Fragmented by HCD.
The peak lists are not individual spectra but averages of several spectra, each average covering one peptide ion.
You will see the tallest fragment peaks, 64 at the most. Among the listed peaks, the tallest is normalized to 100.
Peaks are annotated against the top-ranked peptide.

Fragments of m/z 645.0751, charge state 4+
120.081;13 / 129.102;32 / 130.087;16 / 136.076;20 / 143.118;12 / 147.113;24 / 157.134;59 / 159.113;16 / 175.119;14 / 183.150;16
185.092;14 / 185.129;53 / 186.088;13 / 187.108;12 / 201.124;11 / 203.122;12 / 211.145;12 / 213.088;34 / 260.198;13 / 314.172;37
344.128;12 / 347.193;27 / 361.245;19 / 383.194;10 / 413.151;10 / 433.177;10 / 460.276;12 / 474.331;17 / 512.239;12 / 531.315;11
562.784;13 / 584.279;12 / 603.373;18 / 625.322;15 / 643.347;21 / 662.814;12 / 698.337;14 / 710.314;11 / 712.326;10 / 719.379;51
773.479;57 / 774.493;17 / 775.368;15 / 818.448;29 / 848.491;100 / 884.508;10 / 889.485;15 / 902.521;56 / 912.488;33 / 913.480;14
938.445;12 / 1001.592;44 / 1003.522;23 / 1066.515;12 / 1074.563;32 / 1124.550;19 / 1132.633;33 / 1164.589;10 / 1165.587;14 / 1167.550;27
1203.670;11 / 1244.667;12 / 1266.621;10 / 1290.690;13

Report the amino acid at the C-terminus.
Lysine (K).

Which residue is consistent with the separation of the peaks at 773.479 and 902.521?
It works out to 129.042, which fits glutamate (E) (residue mass 129.043).

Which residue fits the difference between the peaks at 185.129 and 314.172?
The two peaks differ by 129.043; this matches glutamate (E), residue mass 129.043.

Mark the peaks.
147.11 [y1] | 260.20 [y2] | 361.25 [y3] | 474.33 [y4] | 603.37 [y5] | 773.48 [y7] | 902.52 [y8] | 1001.59 [y9] | 185.13 [b2] | 314.17 [b3] | 912.49 [b9] | 562.78 [b11++] | 129.10 [y1-H2O] | 130.09 [y1-NH3] | 884.51 [y8-H2O] | 157.13 [a2] | 433.18 [internal M(ox)VEG] | 774.49 [y7 isotope] | 913.48 [b9 isotope]

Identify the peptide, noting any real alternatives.
ALEVADKANPDM(ox)SAM(ox)VEGIELTLK (0.90); ALEVADKANP(ox)DM(ox)SAMVEGIELTLK (0.05)
Same sequence; the site is what is uncertain.

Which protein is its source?
Protein GrpE (grpE, P09372), residues 105 to 128.

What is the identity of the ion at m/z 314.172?
The peak at m/z 314.172 is b3: the first 3 residues (ALE), charge 1+.

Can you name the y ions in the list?
y1, y2, y3, y4, y5, y7, y8 and y9.

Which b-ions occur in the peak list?
b2, b3, b9 and b11.